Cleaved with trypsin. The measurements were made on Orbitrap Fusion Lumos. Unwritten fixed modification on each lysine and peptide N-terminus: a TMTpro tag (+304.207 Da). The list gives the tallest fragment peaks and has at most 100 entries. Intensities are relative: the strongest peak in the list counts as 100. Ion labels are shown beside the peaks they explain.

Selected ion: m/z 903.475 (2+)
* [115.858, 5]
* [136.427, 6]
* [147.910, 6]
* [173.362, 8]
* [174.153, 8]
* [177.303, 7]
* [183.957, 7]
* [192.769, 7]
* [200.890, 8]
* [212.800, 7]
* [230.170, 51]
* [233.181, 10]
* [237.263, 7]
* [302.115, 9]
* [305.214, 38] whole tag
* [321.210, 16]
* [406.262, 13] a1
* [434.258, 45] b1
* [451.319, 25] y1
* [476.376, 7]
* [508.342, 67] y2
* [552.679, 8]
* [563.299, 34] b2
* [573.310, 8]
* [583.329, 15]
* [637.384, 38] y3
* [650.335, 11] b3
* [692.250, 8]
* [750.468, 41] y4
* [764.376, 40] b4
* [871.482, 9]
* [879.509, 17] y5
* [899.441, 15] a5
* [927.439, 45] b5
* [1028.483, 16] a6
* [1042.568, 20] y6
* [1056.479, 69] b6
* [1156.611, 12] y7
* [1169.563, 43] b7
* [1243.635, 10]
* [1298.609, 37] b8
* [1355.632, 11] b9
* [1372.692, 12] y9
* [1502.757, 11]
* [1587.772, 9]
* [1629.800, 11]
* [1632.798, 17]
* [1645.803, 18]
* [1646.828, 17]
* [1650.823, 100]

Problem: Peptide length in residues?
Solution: It has 10 residues.

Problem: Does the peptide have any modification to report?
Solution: Nope.

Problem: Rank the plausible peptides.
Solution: EESNYELEGK [secure, 99%]

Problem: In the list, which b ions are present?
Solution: b1, b2, b3, b4, b5, b6, b7, b8 and b9.

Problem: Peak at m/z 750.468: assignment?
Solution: mz=750.468; ion=y4; description=the last 4 residues (LEGK), charge 1+

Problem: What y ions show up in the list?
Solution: y1, y2, y3, y4, y5, y6, y7 and y9.